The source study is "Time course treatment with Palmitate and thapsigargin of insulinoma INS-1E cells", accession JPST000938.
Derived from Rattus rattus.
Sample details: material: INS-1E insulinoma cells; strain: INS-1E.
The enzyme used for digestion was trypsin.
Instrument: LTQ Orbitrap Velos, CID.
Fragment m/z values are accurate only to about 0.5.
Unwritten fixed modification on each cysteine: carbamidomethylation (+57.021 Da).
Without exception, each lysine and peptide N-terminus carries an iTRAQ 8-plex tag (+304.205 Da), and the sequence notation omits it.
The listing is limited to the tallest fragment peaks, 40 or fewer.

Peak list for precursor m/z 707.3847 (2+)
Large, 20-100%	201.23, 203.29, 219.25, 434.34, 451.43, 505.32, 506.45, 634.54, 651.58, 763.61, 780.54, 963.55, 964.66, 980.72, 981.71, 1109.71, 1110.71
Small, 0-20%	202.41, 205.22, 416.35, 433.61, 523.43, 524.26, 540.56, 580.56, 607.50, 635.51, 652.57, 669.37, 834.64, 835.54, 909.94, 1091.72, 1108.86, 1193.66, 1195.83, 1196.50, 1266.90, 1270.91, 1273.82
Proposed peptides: {"EAEEAEK": "almost certain, 99%"}
PTMs: only the fixed ones
Cleavages seen: 6 of 6
Source protein: RWD domain-containing protein 1 (Rwdd1, Q99ND9)
Protein positions: 132-138
Stretches of unproven order: none
Labelled peaks:
mz,ion
434.34,b1+
451.43,y1+
505.32,b2+
580.56,y2+
634.54,b3+
635.51,b3+ M+1
651.58,y3+
652.57,y3+ M+1
763.61,b4+ or y4-NH3+
780.54,y4+
834.64,b5+
963.55,b6+
964.66,b6+ M+1
980.72,y6+
981.71,y6+ M+1